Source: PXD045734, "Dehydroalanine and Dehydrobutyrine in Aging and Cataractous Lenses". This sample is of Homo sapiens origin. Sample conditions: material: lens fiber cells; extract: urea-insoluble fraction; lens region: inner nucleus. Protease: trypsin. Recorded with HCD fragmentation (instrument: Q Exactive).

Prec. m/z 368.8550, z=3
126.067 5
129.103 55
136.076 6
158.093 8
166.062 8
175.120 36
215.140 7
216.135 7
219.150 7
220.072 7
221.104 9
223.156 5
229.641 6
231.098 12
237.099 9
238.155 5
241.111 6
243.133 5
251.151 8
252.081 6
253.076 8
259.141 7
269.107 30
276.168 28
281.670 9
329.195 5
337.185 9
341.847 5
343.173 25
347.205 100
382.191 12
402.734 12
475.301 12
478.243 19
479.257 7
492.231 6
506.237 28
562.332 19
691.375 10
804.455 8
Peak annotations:
175.120 y1
276.168 y2
347.205 y3
475.301 y4
238.155 y4(2+)
562.332 y5
281.670 y5(2+)
691.375 y6
804.455 y7
402.734 y7(2+)
479.257 y8(2+)
158.093 y1-17
259.141 y2-17
329.195 y3-18
229.641 y4-17(2+)
337.185 y6-18(2+)
237.099 b2-64
215.140 int. LE-28
216.135 int. SK
243.133 int. LE
Potential peptides:
- M[Oxidation]H[Oxidation]LESKATR, probable
Modifications: oxidation on M1 and oxidation on H2
Molecular formula: C44H77N15O16S
Error: +3.5 ppm
Intensity explained: 54%
Bonds covered: 8 of 8
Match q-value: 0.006
Measured neutral mass: 1103.543 Da